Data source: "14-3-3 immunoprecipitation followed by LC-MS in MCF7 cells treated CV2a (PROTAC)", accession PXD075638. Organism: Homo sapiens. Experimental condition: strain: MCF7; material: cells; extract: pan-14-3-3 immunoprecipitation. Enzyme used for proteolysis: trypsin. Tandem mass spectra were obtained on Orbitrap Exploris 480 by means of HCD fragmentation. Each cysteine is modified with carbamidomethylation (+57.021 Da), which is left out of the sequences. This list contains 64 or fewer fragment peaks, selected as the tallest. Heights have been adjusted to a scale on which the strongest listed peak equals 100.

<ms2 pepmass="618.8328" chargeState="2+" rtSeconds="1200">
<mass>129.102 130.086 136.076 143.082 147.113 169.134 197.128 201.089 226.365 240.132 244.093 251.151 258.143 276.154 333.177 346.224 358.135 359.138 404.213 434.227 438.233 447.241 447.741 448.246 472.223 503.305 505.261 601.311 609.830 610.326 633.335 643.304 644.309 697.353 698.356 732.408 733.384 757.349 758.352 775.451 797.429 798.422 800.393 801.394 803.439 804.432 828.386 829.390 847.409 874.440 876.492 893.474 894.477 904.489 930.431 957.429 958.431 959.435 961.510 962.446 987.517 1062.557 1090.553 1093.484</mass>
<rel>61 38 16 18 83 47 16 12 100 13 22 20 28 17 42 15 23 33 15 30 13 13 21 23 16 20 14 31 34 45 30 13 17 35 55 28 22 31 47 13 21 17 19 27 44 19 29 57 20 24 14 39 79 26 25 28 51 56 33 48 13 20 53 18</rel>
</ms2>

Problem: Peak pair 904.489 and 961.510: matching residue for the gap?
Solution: The difference is 57.021, which corresponds to glycine (G), residue mass 57.021.

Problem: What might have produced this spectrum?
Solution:
1. RYLAEVATGEK | confident, 99%

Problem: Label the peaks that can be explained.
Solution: 129.102 y1-H2O, 130.086 y1-NH3, 136.076 Y immonium, 147.113 y1, 258.143 y2-H2O, 276.154 y2, 333.177 y3, 434.227 y4, 505.261 y5, 609.830 precursor-H2O(2+), 610.326 precursor-NH3(2+), 633.335 b5, 732.408 b6, 775.451 a7, 803.439 b7, 876.492 a8, 904.489 b8, 961.510 b9, 1062.557 y10-H2O, 1090.553 b10

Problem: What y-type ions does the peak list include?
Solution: y1, y2, y3, y4 and y5.

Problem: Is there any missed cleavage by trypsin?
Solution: Yes, 1: after R1.

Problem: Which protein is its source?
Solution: 14-3-3 protein gamma (YWHAG, P61981), residues 132 to 142.

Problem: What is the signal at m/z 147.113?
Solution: Identity of m/z 147.113: y1 - the last residue (K), charge 1+.